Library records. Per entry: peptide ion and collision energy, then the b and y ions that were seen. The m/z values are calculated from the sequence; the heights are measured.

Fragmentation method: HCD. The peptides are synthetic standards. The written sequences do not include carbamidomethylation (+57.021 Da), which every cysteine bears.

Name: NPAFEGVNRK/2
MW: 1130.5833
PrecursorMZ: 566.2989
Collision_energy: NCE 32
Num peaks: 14
147.11 5 y1
212.10 54 b2
283.14 28 b3
417.26 3 y3
425.23 6 y7^2
430.21 4 b4
460.75 18 y8^2
493.25 5 b9^2
509.28 100 y9^2
516.33 4 y4
573.35 52 y5
702.39 48 y6
849.46 91 y7
920.49 32 y8

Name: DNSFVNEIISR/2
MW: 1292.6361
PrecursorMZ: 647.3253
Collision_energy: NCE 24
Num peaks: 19
175.12 6 y1
230.08 38 b2
262.15 30 y2
317.11 26 b3
375.24 25 y3
415.74 2 y7^2
464.18 15 b4
488.32 20 y4
489.27 4 y8^2
532.79 9 y9^2
563.25 11 b5
617.36 14 y5
731.40 100 y6
806.33 5 b7
830.47 90 y7
919.42 3 b8
977.54 48 y8
1032.50 1 b9
1064.57 37 y9

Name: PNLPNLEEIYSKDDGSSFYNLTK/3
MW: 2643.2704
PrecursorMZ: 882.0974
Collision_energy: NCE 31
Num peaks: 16
147.11 8 y1
212.10 100 b2
248.16 4 y2
325.19 36 b3
361.24 3 y3
475.29 7 y4
638.35 4 y5
731.35 4 y13^2
812.88 3 y14^2
998.46 3 y17^2
1016.50 8 y9
1131.53 3 y10
1160.55 24 y20^2
1246.56 10 y11
1461.69 8 y13
1624.75 3 y14

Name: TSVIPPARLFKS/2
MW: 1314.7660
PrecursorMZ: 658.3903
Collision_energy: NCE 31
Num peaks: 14
106.05 1 y1
189.09 6 b2
234.14 7 y2
288.16 24 b3
401.24 3 b4
409.75 2 y7^2
458.27 30 y8^2
514.82 2 y9^2
721.44 1 y6
818.49 11 y7
915.54 100 y8
1028.63 9 y9
1082.64 1 b10
1127.69 2 y10

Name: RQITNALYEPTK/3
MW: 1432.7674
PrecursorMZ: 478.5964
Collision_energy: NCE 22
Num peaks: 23
147.11 2 y1
248.16 1 y2
250.15 6 b4^2
285.17 3 b2
307.17 4 b5^2
319.16 8 y5^2
342.69 24 b6^2
345.21 18 y3
375.71 9 y6^2
398.25 9 b3
399.24 3 b7^2
411.22 2 y7^2
468.25 2 y8^2
474.26 10 y4
499.30 6 b4
545.29 1 b9^2
613.34 32 b5
637.32 100 y5
684.38 61 b6
750.40 25 y6
797.46 9 b7
821.44 6 y7
935.48 5 y8

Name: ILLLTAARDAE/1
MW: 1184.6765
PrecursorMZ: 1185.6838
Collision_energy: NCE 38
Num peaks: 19
148.06 2 y1
219.10 1 y2
227.18 100 b2
334.12 2 y3
340.26 46 b3
453.34 4 b4
490.23 5 y4
554.39 3 b5
561.26 6 y5
625.43 2 b6
632.30 6 y6
696.47 1 b7
733.35 3 y7
846.43 3 y8
852.57 7 b8
959.52 2 y9
967.59 16 b9
1038.63 3 b10
1072.60 1 y10

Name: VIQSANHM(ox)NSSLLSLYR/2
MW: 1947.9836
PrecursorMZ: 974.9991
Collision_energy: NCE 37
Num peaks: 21
175.12 47 y1
213.16 25 b2
338.18 20 y2
341.22 29 b3
428.25 11 b4
451.27 14 y3
499.29 2 b5
538.30 47 y4
613.33 9 b6
651.38 28 y5
668.84 13 y11^2
725.86 4 y12^2
750.39 18 b7
764.47 11 y6
804.89 3 y14^2
851.50 30 y7
938.53 46 y8
1052.57 100 y9
1199.61 16 y10
1336.67 11 y11
1450.71 4 y12

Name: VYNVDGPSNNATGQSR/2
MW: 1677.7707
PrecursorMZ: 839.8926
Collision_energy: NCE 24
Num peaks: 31
175.12 5 y1
262.15 16 y2
263.14 19 b2
377.18 75 b3
390.21 4 y3
447.23 23 y4
476.25 23 b4
516.25 5 y10^2
544.76 8 y11^2
548.28 23 y5
591.28 28 b5
602.27 8 y12^2
619.32 13 y6
648.30 10 b6
651.81 10 y13^2
708.83 34 y14^2
733.36 13 y7
790.36 11 y15^2
832.38 2 b8
847.40 10 y8
934.43 5 y9
946.43 2 b9
1031.49 47 y10
1060.47 3 b10
1088.51 88 y11
1131.51 6 b11
1203.53 100 y12
1232.55 3 b12
1302.60 16 y13
1416.65 13 y14
1417.63 8 b14

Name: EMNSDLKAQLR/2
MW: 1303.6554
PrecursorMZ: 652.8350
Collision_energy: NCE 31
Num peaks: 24
175.12 24 y1
261.09 22 b2
288.20 14 y2
308.20 4 y5^2
364.74 14 y6^2
375.13 13 b3
416.26 25 y3
422.26 7 y7^2
462.17 3 b4
465.77 24 y8^2
487.30 100 y4
522.79 96 y9^2
577.19 13 b5
588.31 49 y10^2
615.39 69 y5
690.28 6 b6
728.48 56 y6
843.50 42 y7
889.41 5 b8
930.54 47 y8
1017.47 4 b9
1044.58 56 y9
1130.55 3 b10
1175.62 2 y10

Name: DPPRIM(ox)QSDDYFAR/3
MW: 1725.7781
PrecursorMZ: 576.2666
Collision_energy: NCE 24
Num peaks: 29
175.12 1 y1
213.09 10 b2
246.16 1 y2
278.65 1 y4^2
290.17 1 b5^2
310.14 1 b3
363.68 2 b6^2
393.22 4 y3
427.71 3 b7^2
437.19 1 y7^2
466.24 1 b4
471.23 4 b8^2
501.22 1 y8^2
528.74 2 b9^2
556.29 5 y4
574.74 1 y9^2
579.32 2 b5
586.26 2 b10^2
631.28 1 y10^2
667.79 1 b11^2
671.31 8 y5
709.33 5 y11^2
726.36 8 b6
757.86 100 y12^2
786.34 9 y6
806.38 1 y13^2
854.42 1 b7
873.37 6 y7
1001.43 3 y8

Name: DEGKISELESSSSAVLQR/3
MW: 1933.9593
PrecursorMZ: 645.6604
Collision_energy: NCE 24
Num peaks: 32
175.12 22 y1
245.08 23 b2
303.18 33 y2
337.20 8 y6^2
380.72 12 y7^2
416.26 78 y3
424.24 2 y8^2
430.19 4 b4
436.72 10 b8^2
467.75 11 y9^2
501.24 55 b9^2
515.33 87 y4
532.27 4 y10^2
543.28 13 b5
544.76 34 b10^2
586.37 80 y5
588.27 10 b11^2
630.31 8 b6
631.79 4 b12^2
673.40 100 y6
710.83 9 b14^2
759.35 41 b7
760.43 75 y7
816.90 9 b16^2
845.95 18 y16^2
847.46 48 y8
872.44 44 b8
934.50 58 y9
1001.48 47 b9
1063.54 8 y10
1088.51 16 b10
1175.54 5 b11

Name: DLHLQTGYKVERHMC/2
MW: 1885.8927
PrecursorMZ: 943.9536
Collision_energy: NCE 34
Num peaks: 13
179.05 19 y1
229.12 4 b2
310.09 3 y2
366.18 100 b3
383.20 2 b7^2
447.15 6 y3
479.26 13 b4
603.25 11 y4
607.32 5 b5
732.29 4 y5
765.39 3 b7
829.90 2 y13^2
831.36 4 y6

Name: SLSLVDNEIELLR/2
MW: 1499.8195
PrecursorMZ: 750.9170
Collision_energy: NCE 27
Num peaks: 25
175.12 12 y1
201.12 38 b2
288.16 26 b3
288.20 8 y2
401.24 13 b4
401.29 9 y3
443.75 1 y7^2
500.31 7 b5
530.33 19 y4
550.80 5 y9^2
607.34 4 y10^2
615.33 2 b6
643.41 17 y5
650.86 5 y11^2
707.40 1 y12^2
729.38 1 b7
772.46 9 y6
858.42 2 b8
886.50 23 y7
971.50 1 b9
1001.53 100 y8
1100.59 65 y9
1213.68 14 y10
1300.71 28 y11
1326.72 1 b12